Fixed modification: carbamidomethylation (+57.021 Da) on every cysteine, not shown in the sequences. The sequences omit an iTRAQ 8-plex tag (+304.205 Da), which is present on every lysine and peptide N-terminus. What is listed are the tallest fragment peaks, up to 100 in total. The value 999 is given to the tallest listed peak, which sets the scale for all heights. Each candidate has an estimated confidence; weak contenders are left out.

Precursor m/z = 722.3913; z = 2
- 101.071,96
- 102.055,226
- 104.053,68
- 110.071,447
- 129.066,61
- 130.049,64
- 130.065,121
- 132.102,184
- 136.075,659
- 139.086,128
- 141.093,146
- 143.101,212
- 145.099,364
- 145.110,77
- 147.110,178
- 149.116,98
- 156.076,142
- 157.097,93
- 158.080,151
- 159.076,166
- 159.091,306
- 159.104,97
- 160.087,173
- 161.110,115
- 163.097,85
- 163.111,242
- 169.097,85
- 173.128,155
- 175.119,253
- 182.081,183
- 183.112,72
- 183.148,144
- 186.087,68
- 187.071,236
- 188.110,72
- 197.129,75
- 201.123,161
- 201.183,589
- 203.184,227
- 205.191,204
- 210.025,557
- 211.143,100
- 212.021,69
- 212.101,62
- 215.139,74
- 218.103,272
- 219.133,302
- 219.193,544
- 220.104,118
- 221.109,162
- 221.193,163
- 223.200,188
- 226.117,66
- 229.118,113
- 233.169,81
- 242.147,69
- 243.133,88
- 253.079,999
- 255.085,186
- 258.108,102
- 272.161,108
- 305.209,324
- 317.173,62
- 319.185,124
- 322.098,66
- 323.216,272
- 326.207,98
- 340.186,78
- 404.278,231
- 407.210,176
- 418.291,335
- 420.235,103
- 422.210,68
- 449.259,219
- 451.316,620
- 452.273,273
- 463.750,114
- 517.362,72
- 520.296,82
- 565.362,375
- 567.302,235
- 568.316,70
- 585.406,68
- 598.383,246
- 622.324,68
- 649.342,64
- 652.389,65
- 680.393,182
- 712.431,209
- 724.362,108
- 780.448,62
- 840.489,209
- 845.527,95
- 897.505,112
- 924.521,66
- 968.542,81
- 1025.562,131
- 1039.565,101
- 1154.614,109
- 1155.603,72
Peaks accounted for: 565.362 = b2 | 305.209 = tag ion | 219.133 = y2 | 452.273 = b1 | 102.055 = imm. E | 712.431 = b3 | 840.489 = b4 | 132.102 = y1 | 201.123 = y2-H2O | 1025.562 = b7 | 897.505 = b5 | 1154.614 = b8 | 272.161 = y3-H2O | 101.071 = imm. Q | 968.542 = b6
Candidates, best first:
#1 FLFQGAGEASL (probable, 90%)
Chemical formula: C60[13C]7H102N15[15N]O19
Explained intensity: 16%
Bonds covered: 10 of 10
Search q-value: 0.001
Source protein: Malic enzyme (C7M84_009761, A0A423T5V2)
Organism: Penaeus vannamei
Precursor neutral mass: 1442.768 Da
Peptide ends: one end was not made by the enzyme
Order taken from the database: none

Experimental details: Organism: Penaeus vannamei. Sample details: material: hepatopancreas; treatment: white spot syndrome virus infection; time: 12 h post infection. Proteins were subjected to digestion with trypsin. MS used: Q Exactive HF.